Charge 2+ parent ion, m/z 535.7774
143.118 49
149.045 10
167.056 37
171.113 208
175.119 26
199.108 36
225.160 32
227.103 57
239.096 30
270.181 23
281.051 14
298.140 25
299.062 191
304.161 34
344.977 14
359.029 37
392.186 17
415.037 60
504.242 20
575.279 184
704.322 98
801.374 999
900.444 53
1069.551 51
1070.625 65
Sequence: VAVPEAAEER
Probability: 99%
Calculated monoisotopic mass: 1069.5404 Da
Mass error: -0.1 ppm
Matched intensity: 77%
Backbone bonds with an ion: 7 of 9
Precursor neutral mass: 1069.540 Da
Residues whose order the peaks leave open: V1-A2, A7-E8
Peaks accounted for:
175.12	y1
304.16	y2
504.24	y4
575.28	y5
704.32	y6
801.37	y7
900.44	y8
171.11	b2
270.18	b3
392.19	y7-H2O++
143.12	a2
199.11	PE-CO internal
227.10	PE internal
298.14	PEA internal

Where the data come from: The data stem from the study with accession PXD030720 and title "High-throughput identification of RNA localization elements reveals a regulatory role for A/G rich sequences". Species of origin: Mus musculus. Sample details: material: RNA pull-down eluate from differentiated neuronal cell lysate; extract: desthiobiotinylated RNA affinity purification. Proteins were subjected to digestion with trypsin. Mass spectrometer: Q Exactive HF. The software merged each recognised isotope cluster into one peak at charge 1.